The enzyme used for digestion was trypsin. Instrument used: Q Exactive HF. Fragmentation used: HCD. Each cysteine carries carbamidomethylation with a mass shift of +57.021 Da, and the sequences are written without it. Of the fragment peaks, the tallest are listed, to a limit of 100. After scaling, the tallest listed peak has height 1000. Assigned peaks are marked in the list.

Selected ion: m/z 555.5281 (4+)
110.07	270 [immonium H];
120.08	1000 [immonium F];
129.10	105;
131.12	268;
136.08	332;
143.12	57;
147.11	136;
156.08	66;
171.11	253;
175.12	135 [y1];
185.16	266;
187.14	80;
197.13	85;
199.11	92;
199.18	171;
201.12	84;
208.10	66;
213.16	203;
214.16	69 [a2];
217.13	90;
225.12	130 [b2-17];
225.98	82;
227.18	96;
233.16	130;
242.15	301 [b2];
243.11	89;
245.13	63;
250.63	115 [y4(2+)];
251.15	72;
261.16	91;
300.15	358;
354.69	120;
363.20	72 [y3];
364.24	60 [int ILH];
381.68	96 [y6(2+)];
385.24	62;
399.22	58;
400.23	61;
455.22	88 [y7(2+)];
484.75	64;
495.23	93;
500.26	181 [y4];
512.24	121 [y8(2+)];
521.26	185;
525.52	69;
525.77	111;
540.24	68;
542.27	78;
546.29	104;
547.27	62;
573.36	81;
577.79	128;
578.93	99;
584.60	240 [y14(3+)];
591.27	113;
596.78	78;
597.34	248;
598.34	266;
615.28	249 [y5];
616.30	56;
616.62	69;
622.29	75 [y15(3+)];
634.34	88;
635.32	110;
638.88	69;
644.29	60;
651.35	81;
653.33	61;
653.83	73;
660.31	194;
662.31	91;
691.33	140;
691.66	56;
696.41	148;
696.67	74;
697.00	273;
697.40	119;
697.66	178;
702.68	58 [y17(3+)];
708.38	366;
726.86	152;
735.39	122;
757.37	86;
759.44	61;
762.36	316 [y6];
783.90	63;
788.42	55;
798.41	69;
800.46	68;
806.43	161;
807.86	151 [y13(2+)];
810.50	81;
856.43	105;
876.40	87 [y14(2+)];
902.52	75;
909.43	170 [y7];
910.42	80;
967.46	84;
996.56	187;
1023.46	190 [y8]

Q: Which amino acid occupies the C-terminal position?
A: Arginine (R)

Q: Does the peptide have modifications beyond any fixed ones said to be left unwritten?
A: The answer is no.

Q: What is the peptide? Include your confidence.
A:
1) LQILHSEEFVNFFDHSTR (0.99)
Another precursor seems to contribute: RGVM[Oxidation]MAVETVIAELK [z=3] - y1 147.11, y5 573.36, b5 591.27, b6 662.31, y8 902.52